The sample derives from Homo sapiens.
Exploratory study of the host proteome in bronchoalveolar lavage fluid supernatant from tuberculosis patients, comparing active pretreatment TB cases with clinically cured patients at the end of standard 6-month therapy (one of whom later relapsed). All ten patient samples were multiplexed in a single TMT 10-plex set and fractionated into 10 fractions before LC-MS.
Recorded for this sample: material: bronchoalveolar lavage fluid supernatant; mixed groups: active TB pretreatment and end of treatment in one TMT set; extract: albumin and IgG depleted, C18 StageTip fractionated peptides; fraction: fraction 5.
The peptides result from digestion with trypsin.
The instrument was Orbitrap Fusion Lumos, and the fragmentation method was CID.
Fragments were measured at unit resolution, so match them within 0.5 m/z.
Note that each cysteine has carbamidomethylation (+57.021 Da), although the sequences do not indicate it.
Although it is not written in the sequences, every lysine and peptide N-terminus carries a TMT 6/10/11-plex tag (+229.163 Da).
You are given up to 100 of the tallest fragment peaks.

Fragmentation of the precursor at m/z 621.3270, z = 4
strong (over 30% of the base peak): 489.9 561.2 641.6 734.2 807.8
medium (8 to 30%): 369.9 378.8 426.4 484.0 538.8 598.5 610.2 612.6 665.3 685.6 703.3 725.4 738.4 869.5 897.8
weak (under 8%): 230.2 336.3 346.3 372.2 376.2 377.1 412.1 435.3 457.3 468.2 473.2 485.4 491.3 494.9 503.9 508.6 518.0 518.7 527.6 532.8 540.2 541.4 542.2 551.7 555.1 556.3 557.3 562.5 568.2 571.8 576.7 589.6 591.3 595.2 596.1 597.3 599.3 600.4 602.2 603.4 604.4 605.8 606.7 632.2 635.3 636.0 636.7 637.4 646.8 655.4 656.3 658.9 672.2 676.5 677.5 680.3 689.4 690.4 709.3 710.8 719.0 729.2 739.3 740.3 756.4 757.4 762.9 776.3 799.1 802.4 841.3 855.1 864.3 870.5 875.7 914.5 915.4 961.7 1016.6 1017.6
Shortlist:
#1 AAPSVTLFPPSSEELQANK + a calcium ion in place of two protons (+37.947 Da) (site open) (confidence 90%)
Precursor neutral mass: 2481.279 Da
Ions assigned:
372.2	b2
376.2	y1
377.1	y1 13C
378.8	b6^2+
556.3	b4
561.2	y3
655.4	b5
656.3	b5 13C
685.6	y10^2+
689.4	y4
690.4	y4 13C
734.2	y11^2+
738.4	b6-18
739.3	b6-18 13C
756.4	b6
807.8	y12^2+
869.5	b7
870.5	b7 13C
897.8	b15^2+
914.5	y14^2+
1016.6	b8
1017.6	b8 13C